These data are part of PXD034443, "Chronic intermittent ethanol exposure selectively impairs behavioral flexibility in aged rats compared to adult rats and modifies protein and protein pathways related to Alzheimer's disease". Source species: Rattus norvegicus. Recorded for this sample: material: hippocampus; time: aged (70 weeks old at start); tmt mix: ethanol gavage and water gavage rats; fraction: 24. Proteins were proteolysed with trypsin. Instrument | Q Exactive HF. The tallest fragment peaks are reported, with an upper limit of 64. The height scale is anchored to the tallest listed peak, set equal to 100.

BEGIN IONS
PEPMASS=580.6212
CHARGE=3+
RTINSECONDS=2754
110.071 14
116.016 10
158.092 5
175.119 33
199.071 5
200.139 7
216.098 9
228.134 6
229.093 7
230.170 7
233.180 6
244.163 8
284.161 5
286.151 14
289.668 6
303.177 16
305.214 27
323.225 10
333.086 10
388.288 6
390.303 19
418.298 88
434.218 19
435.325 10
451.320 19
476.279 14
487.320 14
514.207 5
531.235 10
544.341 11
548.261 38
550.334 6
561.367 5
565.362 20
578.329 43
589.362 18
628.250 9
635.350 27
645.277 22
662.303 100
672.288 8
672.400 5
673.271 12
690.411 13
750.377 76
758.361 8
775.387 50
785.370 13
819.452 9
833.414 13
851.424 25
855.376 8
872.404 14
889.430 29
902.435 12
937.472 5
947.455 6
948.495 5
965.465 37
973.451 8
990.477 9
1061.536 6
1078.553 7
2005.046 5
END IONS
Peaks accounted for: y1 = 175.12; y2 = 303.18; y3 = 434.22; y4 = 548.26; y5 = 662.30; y6 = 775.39; y7 = 889.43; y8 = 990.48; b1 = 418.30; b2 = 578.33; b3 = 635.35; b4 = 750.38; b5 = 851.42; b6 = 965.47; b7 = 1078.55; y1-NH3 = 158.09; y2-NH3 = 286.15; y4-NH3 = 531.24; y5-NH3 = 645.28; y6-NH3 = 758.36; y7-NH3 = 872.40; y8-NH3 = 973.45; b5-H2O = 833.41; b6-H2O = 947.46; a1 = 390.30; a2 = 550.33; a6 = 937.47; int(NL-CO) = 200.14; int(TN) = 216.10; int(NL) = 228.13; int(NN) = 229.09; int(C[+57.0215]GD) = 333.09; whole tag = 305.21
Best match: [+304.2071]-LC[+57.0215]GDTNLNNMQR, 0.99
Monoisotopic mass: 1738.8415 Da
Error: +0.1 ppm
Intensity explained: 73%
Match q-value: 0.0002
Observed mass: 1738.842 Da
Residues the ladder does not order: none